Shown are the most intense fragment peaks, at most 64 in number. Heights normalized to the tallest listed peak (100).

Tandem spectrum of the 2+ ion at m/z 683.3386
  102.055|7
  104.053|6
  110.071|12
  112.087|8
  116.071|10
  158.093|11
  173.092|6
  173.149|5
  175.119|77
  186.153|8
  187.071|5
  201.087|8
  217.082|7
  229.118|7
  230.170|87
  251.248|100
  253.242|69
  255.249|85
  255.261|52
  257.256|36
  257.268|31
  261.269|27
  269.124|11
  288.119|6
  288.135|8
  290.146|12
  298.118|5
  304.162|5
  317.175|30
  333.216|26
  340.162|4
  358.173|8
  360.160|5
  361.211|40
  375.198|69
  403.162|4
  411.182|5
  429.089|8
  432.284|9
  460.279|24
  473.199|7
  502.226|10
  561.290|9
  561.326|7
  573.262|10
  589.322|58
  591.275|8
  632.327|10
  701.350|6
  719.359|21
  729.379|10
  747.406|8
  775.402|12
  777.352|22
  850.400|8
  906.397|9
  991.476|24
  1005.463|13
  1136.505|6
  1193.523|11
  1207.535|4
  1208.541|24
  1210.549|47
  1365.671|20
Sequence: [TMT6plex]-MVEWTDAER
Chance of being right: 0.99
Modified residues: a TMT 6/10/11-plex tag on the N-terminus; Molecular formula: C56[13C]4H93N14[15N]O19S; Mass error: +2.1 ppm; Share of listed intensity explained: 45%; Bond coverage: 7 of 8; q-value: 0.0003; Precursor neutral mass: 1364.663 Da; Residues the ladder does not order: T5-D6
Fragment matches:
| m/z | ion |
|---|---|
| 102.055 | immonium E |
| 104.053 | immonium M |
| 112.087 | immonium R-NH3 |
| 158.093 | y1-NH3 |
| 175.119 | y1 |
| 230.170 | whole tag |
| 288.119 | int(TDA) |
| 304.162 | y2 |
| 333.216 | a1 |
| 358.173 | y3-NH3 |
| 361.211 | b1 |
| 375.198 | y3 |
| 403.162 | int(WTD) |
| 432.284 | a2 |
| 460.279 | b2 |
| 473.199 | y4-NH3 |
| 561.326 | a3 |
| 573.262 | y5-H2O |
| 589.322 | b3 |
| 591.275 | y5 |
| 747.406 | a4 |
| 775.402 | b4 |
| 777.352 | y6 |
| 906.397 | y7 |
| 991.476 | b6 |
| 1005.463 | y8 |
| 1365.671 | precursor |

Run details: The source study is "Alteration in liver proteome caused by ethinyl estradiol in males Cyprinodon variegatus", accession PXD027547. In terms of species, the sample is from Cyprinodon variegatus. Sample conditions: run type: fraction series; material: liver; sex: male; TMT mix: 5 ethinyl estradiol 100 ng/L pools and 5 solvent control (DMSO) pools; time: 7 days exposure. Proteolytic enzyme: trypsin. The data come from LTQ Orbitrap Elite.